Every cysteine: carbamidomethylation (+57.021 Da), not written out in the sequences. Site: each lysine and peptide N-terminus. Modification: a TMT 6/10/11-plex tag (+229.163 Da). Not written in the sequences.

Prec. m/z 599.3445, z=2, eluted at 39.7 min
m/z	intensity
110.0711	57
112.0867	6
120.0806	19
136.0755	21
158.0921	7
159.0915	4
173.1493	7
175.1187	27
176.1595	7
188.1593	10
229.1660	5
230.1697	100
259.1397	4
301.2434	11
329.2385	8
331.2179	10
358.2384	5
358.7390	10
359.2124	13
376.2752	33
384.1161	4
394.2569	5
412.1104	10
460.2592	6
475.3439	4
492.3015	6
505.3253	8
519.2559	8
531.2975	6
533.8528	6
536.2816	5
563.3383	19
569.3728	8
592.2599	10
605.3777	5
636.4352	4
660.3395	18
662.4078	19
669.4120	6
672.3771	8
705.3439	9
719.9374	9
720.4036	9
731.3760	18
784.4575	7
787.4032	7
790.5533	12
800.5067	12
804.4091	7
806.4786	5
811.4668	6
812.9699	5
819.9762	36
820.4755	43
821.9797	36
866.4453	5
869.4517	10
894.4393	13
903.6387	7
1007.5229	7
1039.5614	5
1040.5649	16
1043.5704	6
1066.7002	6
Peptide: VYAVPYTR
Certainty: highly likely
Next best: nothing close
Mods: only the fixed ones
Chemical formula: C54[13C]4H89N12[15N]O14
Error: -1.0 ppm
Bond coverage: 5 of 7
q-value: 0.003
Source protein: UDP-glucuronosyltransferase (Ugt1a5, B2RT14)
Residues: 75-82
Taxon: Mus musculus
Observed mass: 1196.674 Da
Peak annotations: 175.1187 [y1], 536.2816 [y4], 869.4517 [y7], 329.2385 [b1], 492.3015 [b2], 563.3383 [b3], 662.4078 [b4], 158.0921 [y1-NH3], 259.1397 [y2-NH3], 519.2559 [y4-NH3], 301.2434 [a1], 112.0867 [Imm-R-NH3], 136.0755 [Imm-Y], 230.1697 [intact tag]

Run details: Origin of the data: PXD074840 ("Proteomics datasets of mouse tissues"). The sample material stems from Mus musculus. Conditions of this sample: strain: C57BL/6N; sex: male and female mixed in TMT set. Digestion: trypsin. Acquisition details: instrument Orbitrap Exploris 240, fragmentation HCD.